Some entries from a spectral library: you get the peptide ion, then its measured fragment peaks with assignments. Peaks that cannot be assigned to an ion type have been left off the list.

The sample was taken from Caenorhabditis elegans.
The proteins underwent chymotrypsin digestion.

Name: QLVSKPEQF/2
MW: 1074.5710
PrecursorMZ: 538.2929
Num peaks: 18
120.081 63 F immonium
166.085 58 y1
214.155 58 a2
224.139 47 b2-H2O
242.150 18 b2
276.134 27 y2-H2O
294.145 23 y2
323.208 17 b3-H2O
355.161 55 PEQ internal
410.240 9 b4-H2O
455.753 17 b8++
503.214 33 y4-NH3
520.240 100 y4
648.329 21 y5
718.341 17 y6-NH3
735.366 43 y6
782.447 16 b7
834.435 33 y7
Match confidence: 0.99

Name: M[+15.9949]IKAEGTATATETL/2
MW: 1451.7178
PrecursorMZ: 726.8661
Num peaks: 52
132.102 17 y1
145.097 4 TA-CO internal
155.081 11 TA-H2O internal
173.092 15 TA internal
203.102 11 TE-CO internal
213.087 21 TE-H2O internal
215.139 16 y2-H2O
231.097 29 TE internal
233.132 31 a2
233.149 62 y2
244.129 13 ATA internal
256.129 28 TAT-H2O internal
261.127 17 b2
274.140 5 TAT internal
288.119 4 EGT internal
314.135 10 TET-H2O internal
332.145 10 TET internal
344.182 6 y3-H2O
359.156 4 AEGT internal
365.184 5 b7-H2O++
374.188 8 b7++
389.223 4 b3
396.260 5 b4-CH4SO
403.182 3 TATE internal
409.708 8 b8++
445.230 8 y4-H2O
460.261 11 b4
495.751 4 b10++
516.263 3 y5-H2O
525.304 4 b5-CH4SO
546.274 11 b11++
561.310 4 a5
589.302 18 b5
601.789 5 b12-H2O++
646.322 5 b6
683.373 6 b7-CH4SO
729.361 11 b7-H2O
747.371 18 b7
754.406 9 b8-CH4SO
790.414 5 a8
800.399 33 b8-H2O
818.408 48 b8
855.458 9 b9-CH4SO
901.445 100 b9-H2O
919.455 35 b9
926.493 6 b10-CH4SO
972.482 24 b10-H2O
990.493 12 b10
1073.532 24 b11-H2O
1091.540 6 b11
1156.578 4 b12-CH4SO
1202.577 4 b12-H2O
Match confidence: 0.99

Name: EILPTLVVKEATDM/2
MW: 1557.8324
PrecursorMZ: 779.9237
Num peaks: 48
150.058 11 y1
171.113 19 PT-CO internal
181.097 17 PT-H2O internal
183.149 6 LP-CO internal
185.165 5 LV-CO internal
189.087 4 TD-CO internal
199.108 21 PT internal
211.144 5 LP internal
213.160 8 LV internal
215.139 100 a2
217.082 10 TD internal
225.123 15 b2-H2O
228.171 8 VK internal
240.134 5 KE-H2O internal
243.134 76 b2
258.144 3 KE internal
265.085 11 y2
294.181 28 LPT-H2O internal
312.192 31 LPT internal
312.228 3 LVV internal
314.207 5 TLV internal
329.182 8 KEA internal
338.208 4 b3-H2O
356.218 6 b3
411.260 37 PTLV internal
417.161 3 EATD internal
425.273 3 ILPT internal
428.250 5 VKEA internal
430.230 4 KEAT internal
437.170 2 y4
456.282 7 VVKE internal
510.328 20 PTLVV internal
536.308 4 b5-H2O
602.317 7 y11++
638.423 6 PTLVVK internal
676.295 5 y6-H2O
694.306 34 y6
775.365 7 y7-H2O
793.375 34 y7
874.435 4 y8-H2O
892.442 24 y8
987.513 3 y9-H2O
1005.525 18 y9
1088.562 4 y10-H2O
1106.571 12 y10
1185.616 5 y11-H2O
1203.624 25 y11
1316.712 3 y12
Match confidence: 0.99

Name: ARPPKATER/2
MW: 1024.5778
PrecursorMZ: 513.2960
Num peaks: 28
112.087 1 R-NH3 immonium
158.093 2 y1-NH3
175.119 18 y1
211.119 58 b2-NH3
226.155 2 PK internal
228.146 29 b2
302.189 1 b6-H2O++
304.163 1 y2
323.207 2 PPK internal
351.201 5 y6++
426.242 2 b8++
476.248 2 y4
477.776 1 y8++
504.291 2 precursor-H2O++
550.346 1 b5
604.342 3 y5
621.383 1 b6
624.336 4 PPKATE internal
684.367 1 y6-NH3
701.395 10 y6
704.423 1 b7-H2O
722.431 2 b7
780.436 3 y7-H2O
781.422 9 y7-NH3
798.448 100 y7
823.478 5 a8
851.473 10 b8
937.523 3 y8-NH3
Match confidence: 0.99

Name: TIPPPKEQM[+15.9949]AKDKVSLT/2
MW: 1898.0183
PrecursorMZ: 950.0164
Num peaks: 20
187.144 67 a2
215.139 25 b2
312.192 5 b3
323.208 9 PPK internal
355.198 9 PKE internal
420.262 10 PPPK internal
547.344 7 y5
549.302 6 PPPKE internal
662.374 5 y6
790.468 6 y7
833.949 17 b15++
1008.546 7 y9
1426.793 29 y13-CH4SO
1490.790 42 y13
1523.846 57 y14-CH4SO
1569.841 10 y14-H2O
1587.844 65 y14
1602.890 14 b15-CH4SO
1620.899 87 y15-CH4SO
1684.900 100 y15
Match confidence: 0.99